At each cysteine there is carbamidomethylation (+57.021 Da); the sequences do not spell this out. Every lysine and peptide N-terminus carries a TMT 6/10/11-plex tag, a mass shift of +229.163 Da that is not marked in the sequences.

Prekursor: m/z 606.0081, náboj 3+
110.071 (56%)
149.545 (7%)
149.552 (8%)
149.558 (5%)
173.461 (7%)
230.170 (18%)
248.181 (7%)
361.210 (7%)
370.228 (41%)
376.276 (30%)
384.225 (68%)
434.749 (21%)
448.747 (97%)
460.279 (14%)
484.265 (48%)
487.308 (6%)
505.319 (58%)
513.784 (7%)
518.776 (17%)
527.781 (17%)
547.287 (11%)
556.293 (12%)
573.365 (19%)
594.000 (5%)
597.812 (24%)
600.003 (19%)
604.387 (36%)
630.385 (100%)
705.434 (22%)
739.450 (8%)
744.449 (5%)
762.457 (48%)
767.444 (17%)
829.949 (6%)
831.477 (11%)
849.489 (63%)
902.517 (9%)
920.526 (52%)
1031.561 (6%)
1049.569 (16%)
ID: MVLGHEASGTVEK, 99%
Modified residues: only the fixed ones
Precursor mass error: +3.2 ppm
Bonds covered: 12 of 12
Protein: Sorbitol dehydrogenase (SORD, Q00796)
Specificity: one end was not made by the enzyme
Order taken from the database: none
Ions assigned:
630.39,b(4)
448.75,b(6) 2+
384.23,b(5) 2+
849.49,y(6)
505.32,y(2)
110.07,imm(H)
920.53,y(7)
762.46,y(5)
484.27,b(7) 2+
604.39,y(3)
376.28,y(1)
597.81,b(10)-H2O 2+
705.43,y(4)
600.00,precursor-H2O 3+
573.37,b(3)
230.17,whole tag
527.78,b(8) 2+
518.78,b(8)-H2O 2+
767.44,b(5)
1049.57,y(8)
460.28,b(2)
556.29,b(9) 2+
831.48,y(6)-H2O
547.29,b(9)-H2O 2+
902.52,y(7)-H2O
739.45,a(5)
361.21,b(1)
1031.56,y(8)-H2O
487.31,y(2)-H2O
744.45,y(5)-H2O

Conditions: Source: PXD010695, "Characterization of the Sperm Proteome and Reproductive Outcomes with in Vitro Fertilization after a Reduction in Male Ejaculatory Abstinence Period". The biological material was derived from Homo sapiens. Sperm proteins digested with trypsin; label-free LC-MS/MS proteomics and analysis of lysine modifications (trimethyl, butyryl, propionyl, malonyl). The sample: material: sperm from semen; clinical group: normal. Protease used: trypsin. Setup: Orbitrap Fusion, HCD.